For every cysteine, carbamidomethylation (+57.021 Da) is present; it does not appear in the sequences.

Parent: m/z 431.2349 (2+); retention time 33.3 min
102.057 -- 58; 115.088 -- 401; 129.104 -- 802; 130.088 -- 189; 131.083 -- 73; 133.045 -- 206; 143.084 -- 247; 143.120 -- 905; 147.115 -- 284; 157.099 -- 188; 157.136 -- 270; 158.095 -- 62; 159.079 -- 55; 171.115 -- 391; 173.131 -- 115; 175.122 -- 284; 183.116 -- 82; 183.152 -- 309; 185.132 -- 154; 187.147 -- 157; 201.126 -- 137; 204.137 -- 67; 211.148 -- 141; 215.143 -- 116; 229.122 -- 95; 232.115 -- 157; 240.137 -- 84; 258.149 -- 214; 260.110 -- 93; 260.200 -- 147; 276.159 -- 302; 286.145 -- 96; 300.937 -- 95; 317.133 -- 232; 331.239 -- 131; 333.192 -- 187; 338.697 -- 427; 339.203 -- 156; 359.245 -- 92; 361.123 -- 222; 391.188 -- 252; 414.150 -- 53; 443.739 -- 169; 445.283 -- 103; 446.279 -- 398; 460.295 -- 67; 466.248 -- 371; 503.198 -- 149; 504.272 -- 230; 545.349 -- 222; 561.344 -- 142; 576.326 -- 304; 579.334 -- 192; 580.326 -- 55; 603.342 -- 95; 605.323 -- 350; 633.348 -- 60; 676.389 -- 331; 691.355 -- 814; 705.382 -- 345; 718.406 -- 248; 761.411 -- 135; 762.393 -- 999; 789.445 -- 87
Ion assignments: 147.12 is y1; 260.20 is y2; 331.24 is y3; 445.28 is y4; 576.33 is y5; 691.36 is y6; 762.39 is y7; 171.12 is b2; 286.15 is b3; 129.10 is y1-H2O; 130.09 is y1-NH3; 143.12 is a2; 258.15 is a3; 317.13 is internal-MNA; 361.12 is internal-DMN
Sequences that fit:
- VADMNALK - secure
Modified residues: none; Precursor error: +14.7 ppm; Backbone bonds with an ion: 7 of 7; Organism: Brochothrix thermosphacta; Stretches of unproven order: none

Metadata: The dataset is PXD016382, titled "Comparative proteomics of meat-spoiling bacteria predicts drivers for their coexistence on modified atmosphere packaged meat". The protein sample was treated with trypsin for digestion. Instrument and fragmentation method: Q Exactive HF-X, HCD.